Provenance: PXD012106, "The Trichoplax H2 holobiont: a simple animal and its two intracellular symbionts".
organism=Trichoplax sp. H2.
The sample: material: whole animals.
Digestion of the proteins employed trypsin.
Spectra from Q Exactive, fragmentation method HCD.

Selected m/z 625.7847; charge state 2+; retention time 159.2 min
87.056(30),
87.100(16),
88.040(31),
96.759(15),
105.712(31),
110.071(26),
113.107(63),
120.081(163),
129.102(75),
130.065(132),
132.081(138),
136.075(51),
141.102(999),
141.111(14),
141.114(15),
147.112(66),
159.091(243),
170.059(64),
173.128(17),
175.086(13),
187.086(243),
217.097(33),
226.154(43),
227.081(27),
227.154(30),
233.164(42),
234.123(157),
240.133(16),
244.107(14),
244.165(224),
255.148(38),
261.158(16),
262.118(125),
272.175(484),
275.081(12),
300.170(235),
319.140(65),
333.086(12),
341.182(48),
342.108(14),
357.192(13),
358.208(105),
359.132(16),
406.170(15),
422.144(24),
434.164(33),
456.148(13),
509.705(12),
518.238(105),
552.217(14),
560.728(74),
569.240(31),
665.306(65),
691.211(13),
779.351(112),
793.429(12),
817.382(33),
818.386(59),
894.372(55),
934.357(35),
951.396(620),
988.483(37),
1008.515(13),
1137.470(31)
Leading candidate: LWGDNFC(cam)NPK
Probability correct: 0.99
Modified residues: carbamidomethylation on C7
Molecular formula: C56H79N15O16S
Monoisotopic mass: 1249.5550 Da
Precursor mass error: -0.1 ppm
Intensity explained: 57%
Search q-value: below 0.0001
Measured neutral mass: 1249.555 Da
Order taken from the database: none
Fragment assignments:
147.112 y1
244.165 y2
358.208 y3
518.238 y4
665.306 y5
779.351 y6
894.372 y7
951.396 y8
1137.470 y9
569.240 y9^2+
300.170 b2
357.192 b3
129.102 y1-H2O
226.154 y2-H2O
341.182 y3-NH3
560.728 y9-NH3^2+
272.175 a2
234.123 NF-CO internal
244.107 WG internal
262.118 NF internal
275.081 C(cam)N internal
359.132 WGD internal
434.164 GDNF internal
87.056 immonium N
88.040 immonium D
120.081 immonium F
159.091 immonium W